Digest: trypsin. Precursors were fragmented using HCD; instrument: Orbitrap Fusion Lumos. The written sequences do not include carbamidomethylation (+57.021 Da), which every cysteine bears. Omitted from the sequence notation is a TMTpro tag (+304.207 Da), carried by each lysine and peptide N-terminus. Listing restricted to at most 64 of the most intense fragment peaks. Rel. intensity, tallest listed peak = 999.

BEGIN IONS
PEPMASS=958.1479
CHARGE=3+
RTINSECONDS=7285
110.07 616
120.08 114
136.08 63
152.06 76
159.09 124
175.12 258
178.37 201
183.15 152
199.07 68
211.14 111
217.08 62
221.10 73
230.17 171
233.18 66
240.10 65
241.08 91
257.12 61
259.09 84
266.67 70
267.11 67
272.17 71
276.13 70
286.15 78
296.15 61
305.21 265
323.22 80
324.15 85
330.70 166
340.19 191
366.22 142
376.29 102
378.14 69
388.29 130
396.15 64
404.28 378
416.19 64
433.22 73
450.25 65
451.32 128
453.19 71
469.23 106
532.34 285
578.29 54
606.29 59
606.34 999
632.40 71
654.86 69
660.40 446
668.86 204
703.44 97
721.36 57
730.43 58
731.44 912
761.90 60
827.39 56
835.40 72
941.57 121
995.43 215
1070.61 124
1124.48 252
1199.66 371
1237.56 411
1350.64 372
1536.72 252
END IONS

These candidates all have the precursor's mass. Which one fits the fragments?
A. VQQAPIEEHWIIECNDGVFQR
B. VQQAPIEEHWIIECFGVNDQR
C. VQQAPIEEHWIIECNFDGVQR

A fits best. Counting the matched b and y ions gives 19 for A, 16 for B and 17 for C.

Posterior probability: 99%
Annotated peaks:
Imm-H 110.07
Imm-F 120.08
Imm-W 159.09
y1 175.12
int. PI-CO 183.15
int. PI 211.14
int. EE-H2O 241.08
int. QQ 257.12
int. EE 259.09
int. EH 267.11
int. FQ 276.13
y2-NH3 286.15
int. HW-CO 296.15
tag ion 305.21
int. HW 324.15
int. PIE 340.19
a1 376.29
int. EEH-H2O 378.14
int. EEH 396.15
b1 404.28
y3-NH3 433.22
y3 450.25
int. EHW 453.19
int. PIEE 469.23
b2 532.34
int. PIEEH 606.29
y5 606.34
a3 632.40
b3 660.40
b9++ 668.86
a4 703.44
y6 721.36
b4 731.44
b10++ 761.90
y7 835.40
b6 941.57
y8 995.43
b7 1070.61
y9 1124.48
b8 1199.66
y10 1237.56
y11 1350.64
y12 1536.72